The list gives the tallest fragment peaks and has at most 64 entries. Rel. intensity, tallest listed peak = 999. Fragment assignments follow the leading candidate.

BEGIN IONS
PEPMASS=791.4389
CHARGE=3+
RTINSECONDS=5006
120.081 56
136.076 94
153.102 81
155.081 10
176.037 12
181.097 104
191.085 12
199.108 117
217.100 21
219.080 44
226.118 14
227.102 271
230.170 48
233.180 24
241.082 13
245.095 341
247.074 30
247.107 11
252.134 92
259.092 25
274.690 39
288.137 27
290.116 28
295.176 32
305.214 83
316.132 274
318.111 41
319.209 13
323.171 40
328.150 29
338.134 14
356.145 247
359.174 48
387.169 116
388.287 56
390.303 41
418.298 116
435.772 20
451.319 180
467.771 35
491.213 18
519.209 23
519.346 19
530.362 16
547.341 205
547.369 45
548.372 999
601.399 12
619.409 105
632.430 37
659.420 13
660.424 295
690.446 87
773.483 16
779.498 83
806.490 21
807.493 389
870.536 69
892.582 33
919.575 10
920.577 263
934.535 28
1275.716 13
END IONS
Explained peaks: y1 at 451.319 | y2 at 548.372 | y2++ at 274.690 | y3 at 619.409 | y4 at 690.446 | y6 at 934.535 | y6++ at 467.771 | b1 at 418.298 | b2 at 547.341 | b3 at 660.424 | b4 at 807.493 | b5 at 920.577 | b8 at 1275.716 | y2-H2O at 530.362 | y3-H2O at 601.399 | y5-CH4SO at 773.483 | y6-CH4SO at 870.536 | y6-CH4SO++ at 435.772 | a1 at 390.303 | a2 at 519.346 | a3 at 632.430 | a4 at 779.498 | a5 at 892.582 | int M[Oxidation]A-CO at 191.085 | int PE-CO at 199.108 | int PM[Oxidation]-CO at 217.100 | int M[Oxidation]A at 219.080 | int PE at 227.102 | int EE-H2O at 241.082 | int PM[Oxidation] at 245.095 | int EE at 259.092 | int M[Oxidation]AA at 290.116 | int PM[Oxidation]A at 316.132 | int PEE-H2O at 338.134 | int PEE at 356.145 | int PM[Oxidation]AA at 387.169 | int PEEY at 519.209 | F immonium at 120.081 | Y immonium at 136.076 | cleaved tag at 305.214
Call: [TMTpro]-LELFLPEEYPM[Oxidation]AAPK[TMTpro]
Confidence: almost certain
Modified residues: a TMTpro tag on the N-terminus, oxidation on M11 and a TMTpro tag on K15; Share of listed intensity explained: 86%; Precursor neutral mass: 2371.295 Da; Residues whose order the peaks leave open: P6-E8, P10-M11

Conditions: Derived from Rattus norvegicus. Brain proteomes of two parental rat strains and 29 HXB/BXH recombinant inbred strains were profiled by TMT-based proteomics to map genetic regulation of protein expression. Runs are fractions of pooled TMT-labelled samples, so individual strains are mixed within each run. Conditions of this sample: material: whole brain. Peptides were generated by digestion with trypsin. Acquisition: HCD on Orbitrap Fusion.